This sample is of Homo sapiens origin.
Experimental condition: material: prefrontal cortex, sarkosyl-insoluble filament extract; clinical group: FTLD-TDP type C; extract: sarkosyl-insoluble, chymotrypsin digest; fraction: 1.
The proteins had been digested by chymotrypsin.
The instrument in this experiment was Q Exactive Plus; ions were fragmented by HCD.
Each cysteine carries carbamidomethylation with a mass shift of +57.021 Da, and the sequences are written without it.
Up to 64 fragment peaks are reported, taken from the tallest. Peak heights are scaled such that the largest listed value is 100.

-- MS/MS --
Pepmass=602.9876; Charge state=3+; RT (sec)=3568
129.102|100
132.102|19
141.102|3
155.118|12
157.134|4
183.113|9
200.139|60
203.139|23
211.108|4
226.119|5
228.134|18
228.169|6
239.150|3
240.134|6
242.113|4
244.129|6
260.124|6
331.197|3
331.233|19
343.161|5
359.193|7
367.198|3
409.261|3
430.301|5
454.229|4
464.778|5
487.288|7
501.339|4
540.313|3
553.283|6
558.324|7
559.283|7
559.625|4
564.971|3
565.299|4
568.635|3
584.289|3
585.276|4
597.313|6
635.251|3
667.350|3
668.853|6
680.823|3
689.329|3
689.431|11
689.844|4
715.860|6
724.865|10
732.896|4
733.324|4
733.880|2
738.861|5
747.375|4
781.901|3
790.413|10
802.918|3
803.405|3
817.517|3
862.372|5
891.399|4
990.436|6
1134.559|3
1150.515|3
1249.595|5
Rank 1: NLDKMMEQKSTAVKAL
Conf.: 99%
Modified residues: none
Intensity explained: 51%
Bond coverage: 11 of 15
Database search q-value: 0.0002
Protein: Dihydrolipoyl dehydrogenase, mitochondrial (DLD, P09622)
Residues: 119-134
Species: Homo sapiens
Neutral mass: 1805.941 Da
Residues the ladder does not order: M5-E7, K9-T11
What each peak is: y1 = 132.102 | y2 = 203.139 | y3 = 331.233 | y4 = 430.301 | y5 = 501.339 | y8 = 817.517 | y8(2+) = 409.261 | y12(2+) = 668.853 | y13(2+) = 732.896 | y14(2+) = 790.413 | y15(3+) = 564.971 | b2 = 228.134 | b3 = 343.161 | b7 = 862.372 | b8 = 990.436 | b12(2+) = 689.329 | b13(2+) = 738.861 | b14(2+) = 802.918 | y9-NH3(2+) = 464.778 | y14-NH3(2+) = 781.901 | b2-NH3 = 211.108 | b4-NH3 = 454.229 | b5-H2O = 584.289 | b5-NH3 = 585.276 | b12-NH3(2+) = 680.823 | a2 = 200.139 | parent-NH3(3+) = 597.313 | internal VK = 228.169 | internal STA-H2O = 242.113 | internal DK = 244.129 | internal STA = 260.124 | internal STAV = 359.193